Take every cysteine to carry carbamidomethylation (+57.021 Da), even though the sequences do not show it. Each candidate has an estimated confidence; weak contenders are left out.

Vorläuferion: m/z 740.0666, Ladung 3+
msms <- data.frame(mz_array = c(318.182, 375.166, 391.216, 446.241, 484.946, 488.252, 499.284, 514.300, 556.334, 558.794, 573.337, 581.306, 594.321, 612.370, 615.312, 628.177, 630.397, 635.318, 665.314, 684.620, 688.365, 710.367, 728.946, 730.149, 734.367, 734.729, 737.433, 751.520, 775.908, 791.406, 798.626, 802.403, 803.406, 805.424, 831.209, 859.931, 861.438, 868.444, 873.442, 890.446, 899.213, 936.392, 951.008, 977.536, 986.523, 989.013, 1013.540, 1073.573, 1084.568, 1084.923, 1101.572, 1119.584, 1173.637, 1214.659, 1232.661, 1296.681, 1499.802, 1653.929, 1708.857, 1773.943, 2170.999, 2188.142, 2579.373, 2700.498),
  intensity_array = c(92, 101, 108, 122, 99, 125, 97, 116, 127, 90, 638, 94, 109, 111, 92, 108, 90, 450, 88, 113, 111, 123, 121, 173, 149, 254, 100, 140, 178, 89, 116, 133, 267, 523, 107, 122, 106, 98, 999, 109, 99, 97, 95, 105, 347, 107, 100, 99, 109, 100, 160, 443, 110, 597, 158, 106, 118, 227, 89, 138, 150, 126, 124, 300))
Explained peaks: {"573.337": "y5", "688.365": "y6", "802.403": "y7", "873.442": "y8", "986.523": "y9", "375.166": "b3", "488.252": "b4", "635.318": "b5", "805.424": "b7", "1119.584": "b10", "1232.661": "b11", "1296.681": "y12-H2O", "977.536": "y18-H2O^2+", "1101.572": "b10-H2O", "1214.659": "b11-H2O", "318.182": "internal-LFG", "446.241": "internal-QLFG"}
Possible sequences:
1. VM[Oxidation]QLFGLVNTLLANDPTSLR: 99%
Elemental formula: C98H164N26O30S; Monoisotopic mass: 2217.1827 Da; Precursor mass error: -2.1 ppm; Matched intensity: 47%; Backbone bonds with an ion: 10 of 19; Taxon: Mus musculus

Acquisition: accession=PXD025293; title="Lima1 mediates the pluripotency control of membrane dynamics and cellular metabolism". The material is from Mus musculus. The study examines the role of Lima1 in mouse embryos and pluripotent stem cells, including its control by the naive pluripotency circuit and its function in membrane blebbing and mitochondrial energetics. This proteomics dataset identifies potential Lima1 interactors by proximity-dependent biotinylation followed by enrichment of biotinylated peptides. Proximity-biotinylated lysates (1 mg) digested with LysC/trypsin; biotinylated peptides enriched with anti-biotin antibody beads; C18 Stage tips; nanoElute C18 90 min gradient; timsTOF Pro positive mode PASEF. Conditions of this sample: treatment: proximity-dependent biotinylation of Lima1 interactors; extract: anti-biotin antibody enrichment of biotinylated peptides. The proteins had been digested by trypsin. Note that the instrument was timsTOF Pro. Fragment m/z values are singly charged equivalents where a charge could be assigned, and as recorded otherwise.